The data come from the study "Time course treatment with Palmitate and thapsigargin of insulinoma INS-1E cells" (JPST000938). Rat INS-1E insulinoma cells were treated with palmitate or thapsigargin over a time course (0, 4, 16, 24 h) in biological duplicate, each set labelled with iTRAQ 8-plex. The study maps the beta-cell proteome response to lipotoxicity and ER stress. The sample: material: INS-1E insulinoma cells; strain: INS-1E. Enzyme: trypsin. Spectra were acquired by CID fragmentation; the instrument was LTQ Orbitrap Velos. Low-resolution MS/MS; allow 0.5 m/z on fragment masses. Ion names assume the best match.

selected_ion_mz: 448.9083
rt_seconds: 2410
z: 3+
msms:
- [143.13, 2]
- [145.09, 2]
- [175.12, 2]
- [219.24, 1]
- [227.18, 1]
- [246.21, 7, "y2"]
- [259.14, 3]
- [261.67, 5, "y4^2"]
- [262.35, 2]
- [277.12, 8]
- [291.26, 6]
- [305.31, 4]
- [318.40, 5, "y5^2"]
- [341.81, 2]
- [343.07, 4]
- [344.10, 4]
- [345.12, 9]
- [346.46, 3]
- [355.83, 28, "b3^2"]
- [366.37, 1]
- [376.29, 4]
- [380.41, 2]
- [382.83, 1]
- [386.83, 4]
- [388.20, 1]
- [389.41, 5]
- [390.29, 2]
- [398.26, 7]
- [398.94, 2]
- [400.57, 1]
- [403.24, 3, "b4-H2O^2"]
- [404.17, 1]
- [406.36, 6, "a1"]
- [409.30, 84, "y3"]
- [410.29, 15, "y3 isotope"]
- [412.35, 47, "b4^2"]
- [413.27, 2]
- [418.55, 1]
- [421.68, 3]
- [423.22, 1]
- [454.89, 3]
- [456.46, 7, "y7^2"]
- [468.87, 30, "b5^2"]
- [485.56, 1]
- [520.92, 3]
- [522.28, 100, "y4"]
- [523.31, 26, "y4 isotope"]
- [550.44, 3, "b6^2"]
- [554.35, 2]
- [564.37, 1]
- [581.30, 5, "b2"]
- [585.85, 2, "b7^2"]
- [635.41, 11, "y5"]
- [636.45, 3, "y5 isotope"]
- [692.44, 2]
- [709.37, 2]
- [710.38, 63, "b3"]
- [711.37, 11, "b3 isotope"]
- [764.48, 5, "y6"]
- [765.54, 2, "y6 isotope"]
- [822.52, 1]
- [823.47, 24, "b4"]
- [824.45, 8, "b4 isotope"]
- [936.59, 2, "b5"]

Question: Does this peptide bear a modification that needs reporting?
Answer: Yes. The peptide carries the following: an iTRAQ 8-plex tag on the N-terminus and oxidation on M2.

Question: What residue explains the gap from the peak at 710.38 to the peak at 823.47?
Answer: Gap: 113.09 | Match: leucine or isoleucine (L/I) | Residue mass: 113.08

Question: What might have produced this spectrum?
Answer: [+304.2054]-EM[+15.9949]ELIYAR, 0.99